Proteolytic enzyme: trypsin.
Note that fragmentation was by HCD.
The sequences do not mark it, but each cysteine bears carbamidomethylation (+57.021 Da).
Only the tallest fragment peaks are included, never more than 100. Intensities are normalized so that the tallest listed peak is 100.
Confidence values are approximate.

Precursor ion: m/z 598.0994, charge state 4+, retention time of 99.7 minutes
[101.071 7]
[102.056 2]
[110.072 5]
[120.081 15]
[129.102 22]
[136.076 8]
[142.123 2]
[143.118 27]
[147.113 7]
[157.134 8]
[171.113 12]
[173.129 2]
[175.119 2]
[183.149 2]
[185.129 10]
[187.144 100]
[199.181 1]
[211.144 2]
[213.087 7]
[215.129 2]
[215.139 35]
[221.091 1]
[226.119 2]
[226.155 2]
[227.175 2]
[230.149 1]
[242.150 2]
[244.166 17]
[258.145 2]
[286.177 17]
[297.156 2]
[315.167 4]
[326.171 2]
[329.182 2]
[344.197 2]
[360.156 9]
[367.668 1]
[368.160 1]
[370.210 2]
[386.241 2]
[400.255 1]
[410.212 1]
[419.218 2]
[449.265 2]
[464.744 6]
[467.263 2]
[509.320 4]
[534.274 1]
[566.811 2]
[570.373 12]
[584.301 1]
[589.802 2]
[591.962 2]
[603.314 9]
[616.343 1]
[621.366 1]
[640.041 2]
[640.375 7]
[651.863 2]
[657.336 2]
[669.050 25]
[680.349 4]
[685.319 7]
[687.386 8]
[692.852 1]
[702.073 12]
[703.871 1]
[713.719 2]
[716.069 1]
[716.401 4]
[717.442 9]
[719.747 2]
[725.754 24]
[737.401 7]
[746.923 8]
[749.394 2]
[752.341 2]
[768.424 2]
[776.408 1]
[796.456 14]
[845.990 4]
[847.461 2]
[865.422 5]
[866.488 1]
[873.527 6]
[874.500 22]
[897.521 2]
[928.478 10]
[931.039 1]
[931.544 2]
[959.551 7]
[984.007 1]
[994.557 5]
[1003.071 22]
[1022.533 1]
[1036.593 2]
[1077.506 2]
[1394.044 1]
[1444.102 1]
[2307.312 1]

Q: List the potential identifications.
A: TLAVSGLGVVGRDKYGVFPLRGK (confidence 99%)

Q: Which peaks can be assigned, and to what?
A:
147.113 → y1+ +K
570.373 → y5+
717.442 → y6+ +F
873.527 → y8+ +GV
1036.593 → y9+ +Y
746.923 → y13++
796.456 → y14++ +V
845.990 → y15++ +V
874.500 → y16++ +G
931.039 → y17++ +L
959.551 → y18++ +G
640.041 → y18+++
1003.071 → y19++ +S
669.050 → y19+++
702.073 → y20+++ +V
725.754 → y21+++ +A
215.139 → b2+ +TL
286.177 → b3+ +A
129.102 → y1-H2O+
994.557 → y19-NH3++
187.144 → a2+
143.118 → int AV-CO
157.134 → int LA-CO
171.113 → int AV
183.149 → int PL-CO
185.129 → int LA
211.144 → int PL
221.091 → int YG
258.145 → int AVS
315.167 → int AVSG
344.197 → int VFP
120.081 → immonium F
136.076 → immonium Y
931.544 → y17++ M+1